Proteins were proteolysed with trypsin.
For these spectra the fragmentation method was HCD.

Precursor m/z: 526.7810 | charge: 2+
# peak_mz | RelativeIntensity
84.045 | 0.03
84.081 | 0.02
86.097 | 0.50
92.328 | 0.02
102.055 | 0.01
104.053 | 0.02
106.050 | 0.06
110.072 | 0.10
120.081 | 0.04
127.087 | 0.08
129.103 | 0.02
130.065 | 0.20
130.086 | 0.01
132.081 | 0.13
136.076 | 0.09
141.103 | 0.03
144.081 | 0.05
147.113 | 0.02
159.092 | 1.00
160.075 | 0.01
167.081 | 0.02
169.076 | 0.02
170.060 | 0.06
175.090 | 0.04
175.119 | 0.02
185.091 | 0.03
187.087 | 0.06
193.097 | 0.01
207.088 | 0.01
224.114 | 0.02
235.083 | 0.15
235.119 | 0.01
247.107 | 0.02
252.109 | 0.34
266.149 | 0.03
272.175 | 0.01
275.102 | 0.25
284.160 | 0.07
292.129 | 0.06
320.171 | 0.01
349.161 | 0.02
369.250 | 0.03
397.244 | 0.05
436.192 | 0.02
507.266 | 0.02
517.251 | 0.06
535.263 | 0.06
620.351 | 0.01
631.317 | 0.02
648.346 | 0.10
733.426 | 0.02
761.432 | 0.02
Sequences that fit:
  NHPSVIIWS (confidence 0.99)
Modifications: none
Elemental formula: C49H73N13O13
Precursor mass error: +2.2 ppm
Explained intensity: 67%
Backbone bonds with an ion: 7 of 8
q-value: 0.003
Peptide ends: one end was not made by the enzyme
Identified fragments:
86.10  imm(L/I)
106.05  y1
110.07  imm(H)
159.09  imm(W)
167.08  int. PS-H2O
185.09  int. PS
224.11  a2
235.08  b2-NH3
235.12  int. HP
252.11  b2
266.15  int. PSV-H2O
284.16  int. PSV
292.13  y2
349.16  b3
397.24  int. PSVI
436.19  b4
507.27  a5
517.25  b5-H2O
535.26  b5
620.35  a6
631.32  b6-NH3
648.35  b6
761.43  b7